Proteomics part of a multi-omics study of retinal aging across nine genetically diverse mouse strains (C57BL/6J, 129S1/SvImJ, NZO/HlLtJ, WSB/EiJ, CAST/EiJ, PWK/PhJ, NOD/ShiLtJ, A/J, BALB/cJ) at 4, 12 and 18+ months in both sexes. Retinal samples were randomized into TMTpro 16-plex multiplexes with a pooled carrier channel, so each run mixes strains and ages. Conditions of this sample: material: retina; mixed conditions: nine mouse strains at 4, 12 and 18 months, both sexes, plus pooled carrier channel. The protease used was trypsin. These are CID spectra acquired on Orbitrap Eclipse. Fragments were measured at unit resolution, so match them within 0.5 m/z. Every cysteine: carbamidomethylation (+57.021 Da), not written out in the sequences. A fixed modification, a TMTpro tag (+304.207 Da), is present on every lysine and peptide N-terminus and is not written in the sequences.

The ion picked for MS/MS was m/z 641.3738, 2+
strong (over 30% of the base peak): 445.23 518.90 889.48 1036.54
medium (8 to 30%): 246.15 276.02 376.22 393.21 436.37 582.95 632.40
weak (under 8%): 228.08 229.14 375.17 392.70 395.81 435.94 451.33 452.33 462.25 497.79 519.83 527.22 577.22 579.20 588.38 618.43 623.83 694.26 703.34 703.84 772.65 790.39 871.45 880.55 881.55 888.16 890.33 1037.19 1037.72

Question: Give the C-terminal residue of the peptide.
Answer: V (valine).

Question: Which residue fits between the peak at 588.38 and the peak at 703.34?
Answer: A difference of 114.96 is observed; it matches aspartate (D), residue mass 115.03.

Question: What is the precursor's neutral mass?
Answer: Result 1280.733 Da; calc: (m/z − 1.00728) × 2.

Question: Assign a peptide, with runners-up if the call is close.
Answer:
- ALVDSVFQV | 0.99

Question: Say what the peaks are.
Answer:
228.08 y2-H2O+
246.15 y2+
376.22 b1+
393.21 y3+
588.38 b3+
632.40 prec-H2O++
694.26 y6+
703.34 b4+
790.39 b5+
871.45 b6-H2O+
889.48 b6+
890.33 b6+ isotope
1036.54 b7+

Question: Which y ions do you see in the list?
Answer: y2, y3 and y6.

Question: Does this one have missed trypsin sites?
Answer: There are none.

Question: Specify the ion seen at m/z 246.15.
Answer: The ion y2+ accounts for m/z 246.15: the last 2 residues (QV), charge 1+.